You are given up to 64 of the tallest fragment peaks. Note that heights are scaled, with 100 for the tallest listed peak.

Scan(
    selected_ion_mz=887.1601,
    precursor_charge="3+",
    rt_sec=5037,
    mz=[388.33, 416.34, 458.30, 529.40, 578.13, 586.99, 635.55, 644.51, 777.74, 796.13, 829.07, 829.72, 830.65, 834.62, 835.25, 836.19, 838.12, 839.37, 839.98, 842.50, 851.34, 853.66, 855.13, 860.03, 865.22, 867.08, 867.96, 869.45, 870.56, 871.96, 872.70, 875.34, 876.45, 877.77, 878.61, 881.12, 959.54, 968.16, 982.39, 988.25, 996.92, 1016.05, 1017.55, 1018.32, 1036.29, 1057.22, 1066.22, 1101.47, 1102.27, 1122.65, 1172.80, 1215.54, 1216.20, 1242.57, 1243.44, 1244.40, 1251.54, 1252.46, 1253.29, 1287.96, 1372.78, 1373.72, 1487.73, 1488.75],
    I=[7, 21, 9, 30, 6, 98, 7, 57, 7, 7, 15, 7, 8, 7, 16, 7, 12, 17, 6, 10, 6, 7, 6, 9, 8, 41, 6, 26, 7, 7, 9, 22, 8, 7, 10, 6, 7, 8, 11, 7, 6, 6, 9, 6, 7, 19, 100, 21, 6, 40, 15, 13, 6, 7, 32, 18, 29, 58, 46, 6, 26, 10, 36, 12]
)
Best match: [TMT6plex]-WLPVQESSTDDK[TMT6plex]K[TMT6plex]PGER
Estimated confidence: 0.99
Explained intensity: 54%
Bond coverage: 11 of 16
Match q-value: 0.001
Protein: Signal peptidase complex subunit 1 (SPCS1, Q9Y6A9)
Position in protein: 144-160
Observed mass: 2658.458 Da
Order not shown by the fragments: S8-D10, P14-E16
Explained peaks:
m/z 388.33: a1
m/z 416.34: b1
m/z 458.30: y4
m/z 529.40: b2
m/z 586.99: y6++
m/z 644.51: y7++
m/z 796.13: y10++
m/z 830.65: y11-H2O++
m/z 839.37: y11++
m/z 853.66: b5
m/z 968.16: y13++
m/z 1017.55: y14++
m/z 1057.22: y15-H2O++
m/z 1066.22: y15++
m/z 1101.47: b13++
m/z 1122.65: y16++
m/z 1172.80: y6
m/z 1243.44: b16++
m/z 1287.96: y7
m/z 1372.78: b10
m/z 1373.72: b10 iso1
m/z 1487.73: b11
m/z 1488.75: b11 iso1

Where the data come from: Organism(s): Homo sapiens. Enzymatic digestion was performed using trypsin. Mass spectrometer Orbitrap Fusion Lumos, fragmentation CID. Fragments were measured at unit resolution, so match them within 0.5 m/z.